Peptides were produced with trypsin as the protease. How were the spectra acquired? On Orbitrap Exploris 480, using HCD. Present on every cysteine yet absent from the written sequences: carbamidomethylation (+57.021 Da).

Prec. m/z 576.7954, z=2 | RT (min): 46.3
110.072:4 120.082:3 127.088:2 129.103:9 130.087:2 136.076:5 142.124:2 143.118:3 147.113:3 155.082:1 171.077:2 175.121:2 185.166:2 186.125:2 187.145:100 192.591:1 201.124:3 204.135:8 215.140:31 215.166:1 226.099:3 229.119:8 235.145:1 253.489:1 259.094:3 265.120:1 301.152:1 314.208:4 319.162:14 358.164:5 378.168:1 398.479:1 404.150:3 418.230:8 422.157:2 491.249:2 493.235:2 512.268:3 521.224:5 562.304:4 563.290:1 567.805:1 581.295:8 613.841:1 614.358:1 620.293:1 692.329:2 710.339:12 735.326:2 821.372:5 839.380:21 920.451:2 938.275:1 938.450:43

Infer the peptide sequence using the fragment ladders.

The precursor is at m/z 576.7954, its charge is 2+, and its neutral mass is 1151.576 Da.

y ladder as read from the C-terminus, with water plus a proton (19.018) as the base:
y1 147.113: +128.095 = K
y2 204.135: +57.022 = G
y3 319.162: +115.027 = D
y4 418.230: +99.068 = V
y5 581.295: +163.065 = Y
y6 710.339: +129.044 = E
y7 839.380: +129.041 = E
y8 938.450: +99.070 = V
MH+ - last y ion: 214.13 = possibly L/I + T (order not shown)

b ladder as read from the N-terminus, with a proton (1.007) as the base:
b2 215.140: +214.133 = possibly L/I + T (order not shown)
b3 314.208: +99.068 = V

Result: {214.133}VEEYVDGK, incomplete where a mass is shown.

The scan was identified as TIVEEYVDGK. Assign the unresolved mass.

The gap of 214.133 is TI, calculated 214.132.
The whole peptide comes to 1151.571 Da, against 1151.576 measured.

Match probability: 0.99
Peak assignments:
y1-H2O	129.103
y1-NH3	130.087
imm(Y)	136.076
y1	147.113
y2-H2O	186.125
a2	187.145
int VE-CO	201.124
y2	204.135
b2	215.140
int VE	229.119
int EE	259.094
y3-H2O	301.152
b3	314.208
y3	319.162
int VEE	358.164
int YVD	378.168
y4	418.230
int EEY	422.157
int VEEY	521.224
y5-H2O	563.290
y5	581.295
y6-H2O	692.329
y6	710.339
y7-H2O	821.372
y7	839.380
y8	938.450